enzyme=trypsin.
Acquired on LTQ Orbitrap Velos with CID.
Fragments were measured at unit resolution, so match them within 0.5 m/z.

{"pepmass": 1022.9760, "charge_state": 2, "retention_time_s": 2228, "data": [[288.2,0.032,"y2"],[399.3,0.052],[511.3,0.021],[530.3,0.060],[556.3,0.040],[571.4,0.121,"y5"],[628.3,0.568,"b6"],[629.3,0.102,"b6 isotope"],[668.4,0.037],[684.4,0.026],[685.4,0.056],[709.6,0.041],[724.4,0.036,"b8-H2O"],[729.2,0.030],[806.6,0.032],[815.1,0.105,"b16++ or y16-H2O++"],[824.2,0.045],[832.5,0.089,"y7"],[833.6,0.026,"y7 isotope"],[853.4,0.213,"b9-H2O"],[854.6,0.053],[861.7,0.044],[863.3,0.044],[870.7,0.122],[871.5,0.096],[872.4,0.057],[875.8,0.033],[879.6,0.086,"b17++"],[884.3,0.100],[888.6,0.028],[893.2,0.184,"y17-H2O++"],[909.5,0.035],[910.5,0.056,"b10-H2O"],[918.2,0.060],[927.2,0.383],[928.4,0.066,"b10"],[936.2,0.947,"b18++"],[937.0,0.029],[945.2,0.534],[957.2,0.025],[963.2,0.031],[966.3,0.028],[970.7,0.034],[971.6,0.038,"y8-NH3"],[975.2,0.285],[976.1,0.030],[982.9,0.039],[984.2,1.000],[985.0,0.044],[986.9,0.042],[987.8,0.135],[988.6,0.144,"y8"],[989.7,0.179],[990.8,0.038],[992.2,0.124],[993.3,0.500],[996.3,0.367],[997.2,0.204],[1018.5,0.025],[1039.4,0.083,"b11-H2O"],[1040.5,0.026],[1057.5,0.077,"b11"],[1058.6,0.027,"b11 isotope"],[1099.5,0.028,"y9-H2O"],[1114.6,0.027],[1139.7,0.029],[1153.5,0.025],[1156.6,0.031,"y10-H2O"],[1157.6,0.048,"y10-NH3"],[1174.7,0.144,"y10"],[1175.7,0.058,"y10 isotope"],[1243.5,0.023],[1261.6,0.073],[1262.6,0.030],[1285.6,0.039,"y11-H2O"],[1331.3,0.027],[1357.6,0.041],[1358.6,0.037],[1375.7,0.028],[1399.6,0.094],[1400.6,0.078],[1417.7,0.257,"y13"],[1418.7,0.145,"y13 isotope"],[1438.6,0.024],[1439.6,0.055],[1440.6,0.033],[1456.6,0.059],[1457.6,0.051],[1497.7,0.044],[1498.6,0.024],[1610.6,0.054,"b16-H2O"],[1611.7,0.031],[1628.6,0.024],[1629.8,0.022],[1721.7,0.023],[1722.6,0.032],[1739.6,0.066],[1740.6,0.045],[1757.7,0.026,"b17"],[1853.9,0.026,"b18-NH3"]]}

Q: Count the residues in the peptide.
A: Number of residues: 19.

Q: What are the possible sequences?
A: [Acetyl]-AERGGDGGEGERFNPGELR
Confidence in the match: confident
Also possible: none found

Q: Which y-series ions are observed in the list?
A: y2, y5, y7, y8, y10 and y13.

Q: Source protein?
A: Transcription elongation regulator 1 (Tcerg1, A0A0G2K504, Rattus norvegicus), residues 2 to 20.